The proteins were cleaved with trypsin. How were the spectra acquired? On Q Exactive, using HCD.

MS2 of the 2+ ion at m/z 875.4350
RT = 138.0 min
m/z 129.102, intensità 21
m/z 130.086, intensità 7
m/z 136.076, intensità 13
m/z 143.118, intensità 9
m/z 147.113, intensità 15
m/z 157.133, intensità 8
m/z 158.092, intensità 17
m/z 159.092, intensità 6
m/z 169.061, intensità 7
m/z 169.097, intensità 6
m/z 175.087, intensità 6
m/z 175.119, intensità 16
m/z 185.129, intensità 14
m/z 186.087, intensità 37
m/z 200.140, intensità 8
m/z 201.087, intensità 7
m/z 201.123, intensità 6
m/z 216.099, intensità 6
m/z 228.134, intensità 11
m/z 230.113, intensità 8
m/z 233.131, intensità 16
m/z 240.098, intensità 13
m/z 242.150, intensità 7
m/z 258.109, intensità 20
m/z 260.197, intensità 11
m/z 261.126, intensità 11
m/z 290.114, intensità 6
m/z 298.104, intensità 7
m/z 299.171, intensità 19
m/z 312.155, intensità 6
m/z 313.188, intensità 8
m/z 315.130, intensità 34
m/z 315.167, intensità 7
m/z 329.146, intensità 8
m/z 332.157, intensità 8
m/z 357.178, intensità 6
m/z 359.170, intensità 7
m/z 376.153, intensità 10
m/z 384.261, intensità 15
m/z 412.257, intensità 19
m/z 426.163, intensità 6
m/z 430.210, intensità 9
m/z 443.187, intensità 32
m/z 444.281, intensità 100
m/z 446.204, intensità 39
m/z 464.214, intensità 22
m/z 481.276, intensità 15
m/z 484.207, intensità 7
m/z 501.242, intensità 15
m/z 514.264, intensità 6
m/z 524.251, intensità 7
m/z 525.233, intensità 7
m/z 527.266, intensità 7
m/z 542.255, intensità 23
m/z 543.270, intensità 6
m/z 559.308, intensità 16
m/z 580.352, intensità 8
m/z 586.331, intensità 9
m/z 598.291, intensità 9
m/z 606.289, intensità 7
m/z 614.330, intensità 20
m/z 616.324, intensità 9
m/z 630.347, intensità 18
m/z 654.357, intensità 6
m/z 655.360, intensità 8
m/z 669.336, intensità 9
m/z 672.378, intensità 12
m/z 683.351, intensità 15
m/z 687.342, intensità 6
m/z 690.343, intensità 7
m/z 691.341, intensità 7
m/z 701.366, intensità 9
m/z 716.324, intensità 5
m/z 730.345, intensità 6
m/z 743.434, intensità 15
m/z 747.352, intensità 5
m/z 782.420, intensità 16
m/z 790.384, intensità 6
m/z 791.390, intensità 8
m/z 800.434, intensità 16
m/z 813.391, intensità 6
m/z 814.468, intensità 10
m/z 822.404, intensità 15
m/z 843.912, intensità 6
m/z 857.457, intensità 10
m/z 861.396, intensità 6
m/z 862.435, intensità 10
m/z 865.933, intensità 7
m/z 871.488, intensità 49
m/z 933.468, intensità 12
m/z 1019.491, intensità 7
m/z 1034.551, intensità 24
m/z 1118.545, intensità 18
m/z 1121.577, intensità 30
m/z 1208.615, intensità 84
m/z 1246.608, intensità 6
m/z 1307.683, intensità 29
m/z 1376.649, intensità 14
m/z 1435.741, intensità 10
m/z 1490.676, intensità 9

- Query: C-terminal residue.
  Lysine, symbol K.

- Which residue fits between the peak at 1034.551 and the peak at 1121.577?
  They sit 87.026 apart, and that matches serine (S) (residue mass 87.032).

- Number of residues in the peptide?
  It has 17 residues.

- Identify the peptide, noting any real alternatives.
  NAEQVSSYGALADPSLK
Posterior probability: 0.99

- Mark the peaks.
  147.113 = y1, 260.197 = y2, 444.281 = y4, 559.308 = y5, 630.347 = y6, 743.434 = y7, 814.468 = y8, 871.488 = y9, 1034.551 = y10, 1121.577 = y11, 1208.615 = y12, 1307.683 = y13, 1435.741 = y14, 186.087 = b2, 315.130 = b3, 443.187 = b4, 542.255 = b5, 716.324 = b7, 1490.676 = b15, 129.102 = y1-H2O, 130.086 = y1-NH3, 169.061 = b2-NH3, 298.104 = b3-NH3, 426.163 = b4-NH3, 524.251 = b5-H2O, 525.233 = b5-NH3, 158.092 = a2, 514.264 = a5, 157.133 = AL-CO internal, 185.129 = AL internal, 200.140 = QV-CO internal, 201.087 = AE internal, 201.123 = SL internal, 228.134 = QV internal, 230.113 = EQ-CO internal, 240.098 = EQ-H2O internal, 242.150 = GAL internal, 258.109 = EQ internal, 313.188 = GALA internal, 315.167 = QVS internal, 329.146 = AEQ internal, 357.178 = EQV internal, 136.076 = imm(Y)

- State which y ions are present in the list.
  y1, y2, y4, y5, y6, y7, y8, y9, y10, y11, y12, y13 and y14.

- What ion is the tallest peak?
  The ion at m/z 444.281 is y4, corresponding to the last 4 residues (PSLK), charge 1+.